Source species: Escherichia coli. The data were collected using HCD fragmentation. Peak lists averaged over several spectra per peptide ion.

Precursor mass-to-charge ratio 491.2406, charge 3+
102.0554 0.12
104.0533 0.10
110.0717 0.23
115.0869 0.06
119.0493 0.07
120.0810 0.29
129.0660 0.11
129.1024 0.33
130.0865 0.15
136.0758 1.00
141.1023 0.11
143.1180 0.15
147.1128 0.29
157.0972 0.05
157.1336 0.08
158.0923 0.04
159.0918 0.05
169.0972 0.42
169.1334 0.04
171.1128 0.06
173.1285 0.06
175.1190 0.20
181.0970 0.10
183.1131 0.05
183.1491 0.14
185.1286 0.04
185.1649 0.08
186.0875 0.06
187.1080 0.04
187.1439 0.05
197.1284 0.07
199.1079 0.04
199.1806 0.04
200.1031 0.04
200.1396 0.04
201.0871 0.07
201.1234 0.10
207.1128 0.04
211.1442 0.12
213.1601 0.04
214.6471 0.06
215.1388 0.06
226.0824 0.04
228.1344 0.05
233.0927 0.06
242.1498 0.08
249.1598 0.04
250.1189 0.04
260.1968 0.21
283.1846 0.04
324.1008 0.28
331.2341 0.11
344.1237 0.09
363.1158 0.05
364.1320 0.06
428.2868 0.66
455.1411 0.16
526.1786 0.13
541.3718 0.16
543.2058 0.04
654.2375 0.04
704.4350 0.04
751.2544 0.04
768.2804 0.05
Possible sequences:
#1 YC[Carbamidomethyl]MAQNYLPAIK: 99%
Modified residues: carbamidomethylation on C2; Calculated mass: 1470.6999 Da; Share of listed intensity explained: 62%; Cleavages seen: 10 of 11; Protein match: Glutathione synthetase (gshB, P04425); Residues: 194-205; Organism: Escherichia coli; Order not fixed by the main ion series: Y1-C2
Fragment matches:
104.0533	immonium M
129.1024	y1-H2O
130.0865	y1-NH3
136.0758	immonium Y
141.1023	internal PA-CO
147.1128	y1
157.1336	internal AI-CO
169.0972	internal PA
183.1491	internal LP-CO
185.1286	internal AI
200.1031	internal AQ
211.1442	internal LP
214.6471	y4++
260.1968	y2
324.1008	b2
331.2341	y3
363.1158	internal C[Carbamidomethyl]MA
428.2868	y4
455.1411	b3
526.1786	b4
541.3718	y5
654.2375	b5
704.4350	y6
751.2544	b6-NH3
768.2804	b6